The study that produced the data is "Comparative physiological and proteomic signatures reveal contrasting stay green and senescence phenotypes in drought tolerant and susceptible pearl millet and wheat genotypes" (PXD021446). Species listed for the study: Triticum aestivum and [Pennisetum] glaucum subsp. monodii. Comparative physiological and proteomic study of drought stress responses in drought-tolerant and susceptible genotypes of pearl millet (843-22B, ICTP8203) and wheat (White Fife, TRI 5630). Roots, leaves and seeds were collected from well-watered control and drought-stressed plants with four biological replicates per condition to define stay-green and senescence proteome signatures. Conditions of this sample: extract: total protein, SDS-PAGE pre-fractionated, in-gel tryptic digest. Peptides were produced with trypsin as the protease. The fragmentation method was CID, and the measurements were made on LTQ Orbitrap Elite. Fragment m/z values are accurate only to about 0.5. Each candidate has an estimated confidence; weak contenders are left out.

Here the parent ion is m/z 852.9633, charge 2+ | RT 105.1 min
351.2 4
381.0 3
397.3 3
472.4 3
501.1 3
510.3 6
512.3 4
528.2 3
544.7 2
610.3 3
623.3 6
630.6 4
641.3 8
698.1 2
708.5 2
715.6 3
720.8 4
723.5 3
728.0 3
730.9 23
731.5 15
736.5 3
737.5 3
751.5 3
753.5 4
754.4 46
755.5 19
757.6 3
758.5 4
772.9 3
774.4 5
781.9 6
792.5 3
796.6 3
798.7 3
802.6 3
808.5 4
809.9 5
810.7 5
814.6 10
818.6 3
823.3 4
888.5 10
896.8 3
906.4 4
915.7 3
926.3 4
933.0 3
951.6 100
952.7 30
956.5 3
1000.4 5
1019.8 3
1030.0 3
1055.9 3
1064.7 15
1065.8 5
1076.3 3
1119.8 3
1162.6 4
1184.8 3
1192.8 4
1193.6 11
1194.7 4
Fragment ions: 472.4 (y4); 512.3 (b5); 623.3 (b6-H2O); 641.3 (b6); 730.9 (y14²⁺); 754.4 (b7); 755.5 (b7+i); 951.6 (y9); 952.7 (y9+i); 1064.7 (y10); 1065.8 (y10+i); 1193.6 (y11); 1194.7 (y11+i)
Best match: EDPGLELPPAVDALIR
Assignment confidence: strong
Modifications: none | Error: +1.6 ppm | Matched intensity: 58% | Cleavages seen: 5 of 15 | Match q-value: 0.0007 | Observed mass: 1703.912 Da | Stretches of unproven order: E1-D2, P3-L5, P8-D12, A13-R16